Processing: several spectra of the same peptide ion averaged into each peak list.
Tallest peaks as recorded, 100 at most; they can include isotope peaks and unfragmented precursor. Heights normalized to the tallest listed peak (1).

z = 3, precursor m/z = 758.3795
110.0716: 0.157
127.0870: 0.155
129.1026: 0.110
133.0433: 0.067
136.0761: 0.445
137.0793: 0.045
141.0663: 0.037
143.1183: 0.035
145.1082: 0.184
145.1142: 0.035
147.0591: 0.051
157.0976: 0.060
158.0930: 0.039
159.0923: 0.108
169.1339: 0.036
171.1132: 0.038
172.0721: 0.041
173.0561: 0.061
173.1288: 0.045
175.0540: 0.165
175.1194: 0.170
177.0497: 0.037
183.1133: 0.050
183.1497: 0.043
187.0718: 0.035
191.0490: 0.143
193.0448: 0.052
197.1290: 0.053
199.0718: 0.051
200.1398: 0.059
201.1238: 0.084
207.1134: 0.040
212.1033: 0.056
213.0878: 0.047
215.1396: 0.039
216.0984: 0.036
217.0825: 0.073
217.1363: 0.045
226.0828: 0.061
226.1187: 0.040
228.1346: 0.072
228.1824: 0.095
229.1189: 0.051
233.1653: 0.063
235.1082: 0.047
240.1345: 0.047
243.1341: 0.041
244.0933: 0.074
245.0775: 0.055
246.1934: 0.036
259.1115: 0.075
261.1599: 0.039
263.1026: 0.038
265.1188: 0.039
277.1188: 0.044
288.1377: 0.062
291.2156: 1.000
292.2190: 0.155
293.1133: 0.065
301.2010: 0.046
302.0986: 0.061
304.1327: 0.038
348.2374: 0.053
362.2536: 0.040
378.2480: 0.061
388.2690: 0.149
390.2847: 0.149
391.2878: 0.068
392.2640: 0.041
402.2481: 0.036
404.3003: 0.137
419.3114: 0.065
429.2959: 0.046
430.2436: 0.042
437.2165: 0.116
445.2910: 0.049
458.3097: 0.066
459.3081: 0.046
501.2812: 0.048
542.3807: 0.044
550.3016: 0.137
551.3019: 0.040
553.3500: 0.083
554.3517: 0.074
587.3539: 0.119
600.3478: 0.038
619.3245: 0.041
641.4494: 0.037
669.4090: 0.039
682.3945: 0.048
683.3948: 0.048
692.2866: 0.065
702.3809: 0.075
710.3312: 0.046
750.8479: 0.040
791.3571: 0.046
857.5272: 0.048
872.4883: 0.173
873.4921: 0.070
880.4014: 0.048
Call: [iTRAQ4plex]-YEIC[Carbamidomethyl]TSFENIGIDEGLLR
Posterior probability: 0.90
PTMs: an iTRAQ 4-plex tag on the N-terminus and carbamidomethylation on C4
Calculated mass: 2272.1167 Da
Bonds covered: 8 of 17
Residues whose order the peaks leave open: Y1-E2, T5-I10, G11-I12, G15-L17
Fragment ions:
* 175.1194 = y1
* 458.3097 = y4
* 587.3539 = y5
* 702.3809 = y6
* 872.4883 = y8
* 437.2165 = b2
* 550.3016 = b3
* 710.3312 = b4
* 158.0930 = y1-17
* 880.4014 = b6-18
* 133.0433 = imm C(cam)
* 136.0761 = imm Y
* 145.1082 = intact tag
* 137.0793 = imm Y+i
* 551.3019 = b3+i
* 873.4921 = y8+i

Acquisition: Species of origin: Plasmodium falciparum. The peptide ions were fragmented by HCD.